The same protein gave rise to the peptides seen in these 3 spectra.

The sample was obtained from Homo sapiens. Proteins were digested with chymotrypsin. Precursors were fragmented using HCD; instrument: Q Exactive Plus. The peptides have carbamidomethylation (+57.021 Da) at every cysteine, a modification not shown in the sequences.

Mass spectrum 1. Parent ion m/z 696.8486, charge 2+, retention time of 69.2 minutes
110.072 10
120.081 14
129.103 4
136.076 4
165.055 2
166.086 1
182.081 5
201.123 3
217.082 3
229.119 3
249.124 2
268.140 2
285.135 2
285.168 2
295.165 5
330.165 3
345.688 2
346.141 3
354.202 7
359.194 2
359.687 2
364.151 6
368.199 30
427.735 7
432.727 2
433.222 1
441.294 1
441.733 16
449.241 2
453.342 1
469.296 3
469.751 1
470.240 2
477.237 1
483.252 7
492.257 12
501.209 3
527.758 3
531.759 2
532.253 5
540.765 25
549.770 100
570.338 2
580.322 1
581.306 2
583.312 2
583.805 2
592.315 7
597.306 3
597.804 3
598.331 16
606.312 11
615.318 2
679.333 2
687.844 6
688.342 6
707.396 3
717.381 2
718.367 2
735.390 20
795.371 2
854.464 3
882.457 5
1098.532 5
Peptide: QRALEHFTDLY (confidence 99%)
Peak labels:
182.08: y1+
295.17: y2+
795.37: y6+
285.17: b2+
598.33: b5+
735.39: b6+
368.20: b6++
882.46: b7+
441.73: b7++
492.26: b8++
1098.53: b9+
549.77: b9++
606.31: b10++
268.14: b2-NH3+
580.32: b5-H2O+
581.31: b5-NH3+
717.38: b6-H2O+
718.37: b6-NH3+
359.19: b6-H2O++
359.69: b6-NH3++
432.73: b7-H2O++
433.22: b7-NH3++
483.25: b8-H2O++
540.77: b9-H2O++
597.31: b10-H2O++
597.80: b10-NH3++
570.34: a5+
707.40: a6+
854.46: a7+
687.84: precursor-H2O++
688.34: precursor-NH3++
201.12: internal DL-CO
217.08: internal TD
229.12: internal DL
249.12: internal FT
285.14: internal HF
330.17: internal TDL
346.14: internal FTD-H2O
364.15: internal FTD
477.24: internal FTDL
501.21: internal HFTD
110.07: imm(H)
120.08: imm(F)
136.08: imm(Y)

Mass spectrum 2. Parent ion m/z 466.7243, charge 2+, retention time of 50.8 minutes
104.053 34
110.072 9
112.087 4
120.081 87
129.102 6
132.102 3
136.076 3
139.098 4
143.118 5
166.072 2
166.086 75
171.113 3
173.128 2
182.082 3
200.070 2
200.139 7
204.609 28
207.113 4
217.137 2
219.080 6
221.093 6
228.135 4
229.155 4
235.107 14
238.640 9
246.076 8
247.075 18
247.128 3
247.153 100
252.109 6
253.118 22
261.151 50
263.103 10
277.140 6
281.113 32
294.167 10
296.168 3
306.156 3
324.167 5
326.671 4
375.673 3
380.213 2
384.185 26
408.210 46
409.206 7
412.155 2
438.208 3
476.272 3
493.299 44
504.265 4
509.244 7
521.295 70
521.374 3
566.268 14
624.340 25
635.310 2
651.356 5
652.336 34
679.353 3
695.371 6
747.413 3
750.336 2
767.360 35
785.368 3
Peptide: RHNIMDF (confidence 99%)
Peak labels:
166.09: y1+
281.11: y2+
412.16: y3+
294.17: b2+
408.21: b3+
521.30: b4+
261.15: b4++
652.34: b5+
326.67: b5++
767.36: b6+
384.19: b6++
263.10: y2-H2O+
277.14: b2-NH3+
504.27: b4-NH3+
635.31: b5-NH3+
750.34: b6-NH3+
375.67: b6-NH3++
380.21: a3+
493.30: a4+
624.34: a5+
200.14: internal NI-CO
219.08: internal MD-CO
228.14: internal NI
247.08: internal MD
252.11: internal HN
104.05: imm(M)
110.07: imm(H)
112.09: imm(R-NH3)
120.08: imm(F)

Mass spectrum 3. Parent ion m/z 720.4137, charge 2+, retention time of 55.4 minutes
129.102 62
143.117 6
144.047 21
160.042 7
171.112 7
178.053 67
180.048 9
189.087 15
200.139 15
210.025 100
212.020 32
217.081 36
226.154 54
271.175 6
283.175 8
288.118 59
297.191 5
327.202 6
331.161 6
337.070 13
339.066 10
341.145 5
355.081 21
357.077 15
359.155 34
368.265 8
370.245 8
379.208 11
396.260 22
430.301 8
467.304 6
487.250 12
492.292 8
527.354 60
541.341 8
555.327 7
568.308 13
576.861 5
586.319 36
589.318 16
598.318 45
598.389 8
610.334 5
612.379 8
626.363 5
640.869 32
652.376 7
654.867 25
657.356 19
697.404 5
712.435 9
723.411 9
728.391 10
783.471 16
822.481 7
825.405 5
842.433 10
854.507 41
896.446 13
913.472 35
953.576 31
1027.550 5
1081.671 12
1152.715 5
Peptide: SEAAKVAANAPKGIL (confidence 99%)
Peak labels:
430.30: y4+
527.35: y5+
598.39: y6+
712.44: y7+
783.47: y8+
854.51: y9+
953.58: y10+
1081.67: y11+
541.34: y11++
1152.72: y12+
576.86: y12++
612.38: y13++
217.08: b2+
288.12: b3+
359.16: b4+
487.25: b5+
586.32: b6+
657.36: b7+
728.39: b8+
842.43: b9+
913.47: b10+
598.32: b13++
654.87: b14++
341.15: b4-H2O+
568.31: b6-H2O+
825.41: b9-NH3+
896.45: b10-NH3+
589.32: b13-H2O++
189.09: a2+
331.16: a4+
143.12: internal VA-CO
171.11: internal VA
200.14: internal AK
226.15: internal PK
271.18: internal AAK
283.18: internal PKG
297.19: internal APK
370.25: internal AAKV
396.26: internal PKGI

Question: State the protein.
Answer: Clathrin heavy chain 1 (CLTC, Q00610).